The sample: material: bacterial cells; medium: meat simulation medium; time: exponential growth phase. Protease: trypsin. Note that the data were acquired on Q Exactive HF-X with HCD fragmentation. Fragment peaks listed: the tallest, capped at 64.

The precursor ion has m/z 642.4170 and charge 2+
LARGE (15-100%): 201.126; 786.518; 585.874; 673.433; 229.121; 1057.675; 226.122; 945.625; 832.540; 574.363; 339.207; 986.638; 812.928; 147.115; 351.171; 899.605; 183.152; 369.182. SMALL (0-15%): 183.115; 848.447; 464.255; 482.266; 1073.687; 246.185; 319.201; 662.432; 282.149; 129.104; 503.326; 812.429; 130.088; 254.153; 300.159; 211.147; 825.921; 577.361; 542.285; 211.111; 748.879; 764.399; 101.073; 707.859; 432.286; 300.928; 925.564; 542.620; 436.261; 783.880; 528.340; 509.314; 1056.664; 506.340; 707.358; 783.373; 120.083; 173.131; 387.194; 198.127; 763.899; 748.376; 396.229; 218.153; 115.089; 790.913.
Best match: IPQLGLGVFLVK
Probability correct: 99%
Other contenders: nothing close
Modified residues: none | Calculated mass: 1282.8013 Da | Mass error: +14.1 ppm | Bonds covered: 10 of 11 | Observed mass: 1282.819 Da
Ion assignments: 147.115 (y1), 246.185 (y2), 506.340 (y4), 662.432 (y6), 832.540 (y8), 945.625 (y9), 1073.687 (y10), 585.874 (y11++), 211.147 (b2), 339.207 (b3), 509.314 (b5), 925.564 (b9), 129.104 (y1-H2O), 130.088 (y1-NH3), 1056.664 (y10-NH3), 577.361 (y11-NH3++), 183.152 (a2), 396.229 (internal PQLG), 101.073 (immonium Q), 120.083 (immonium F)
Probably mixed in: EVASLIVAALTAK [z=2] - 218.153 (y2), 229.121 (b2), 300.159 (b3), 319.201 (y3), 387.194 (b4), 432.286 (y4), 503.326 (y5), 574.363 (y6), 673.433 (y7), 786.518 (y8), 899.605 (y9), 986.638 (y10), 1057.675 (y11)